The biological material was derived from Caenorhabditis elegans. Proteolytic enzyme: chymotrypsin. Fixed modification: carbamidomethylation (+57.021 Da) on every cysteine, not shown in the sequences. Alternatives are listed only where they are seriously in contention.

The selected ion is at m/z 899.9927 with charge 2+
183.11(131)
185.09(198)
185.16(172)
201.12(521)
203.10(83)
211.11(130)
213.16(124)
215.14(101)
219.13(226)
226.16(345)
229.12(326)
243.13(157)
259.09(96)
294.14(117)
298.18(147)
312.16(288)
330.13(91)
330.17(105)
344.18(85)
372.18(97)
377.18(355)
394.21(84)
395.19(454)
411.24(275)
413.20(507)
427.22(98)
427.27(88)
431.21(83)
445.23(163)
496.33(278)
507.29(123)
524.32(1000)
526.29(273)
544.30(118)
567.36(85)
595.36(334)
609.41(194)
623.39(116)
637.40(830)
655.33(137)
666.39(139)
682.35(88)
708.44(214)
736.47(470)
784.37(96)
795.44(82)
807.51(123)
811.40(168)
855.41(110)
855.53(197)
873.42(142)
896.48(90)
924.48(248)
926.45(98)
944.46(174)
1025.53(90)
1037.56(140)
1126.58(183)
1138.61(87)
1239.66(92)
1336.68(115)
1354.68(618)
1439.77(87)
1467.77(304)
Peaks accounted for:
201.12: a2
211.11: b2-H2O
219.13: y2
229.12: b2
312.16: b3-H2O
330.13: internal EEA
330.17: b3
344.18: internal TLE
372.18: internal LEE
411.24: internal PKAN
413.20: b4-H2O
427.27: internal KANI
431.21: b4
445.23: internal TTLE
524.32: internal PKANI
526.29: b5-H2O
544.30: b5
637.40: internal PKANII
655.33: b6-H2O
784.37: b7-H2O
855.41: b8-H2O
855.53: y8
873.42: b8
926.45: b9-H2O
944.46: b9
1336.68: b13-H2O
1354.68: b13
1439.77: a14
1467.77: b14
Suggested sequence: EVTTLEEAAPKANIIVT [99%]
Modified residues: none
Elemental formula: C79H135N19O28
Calculated monoisotopic mass: 1797.9724 Da
Precursor mass error: -0.9 ppm
Matched intensity: 55%
Bond coverage: 9 of 16
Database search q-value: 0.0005
From protein: Adenosylhomocysteinase (ahcy-1, P27604)
Organism: Caenorhabditis elegans
Neutral mass: 1797.971 Da
Termini: one end was not made by the enzyme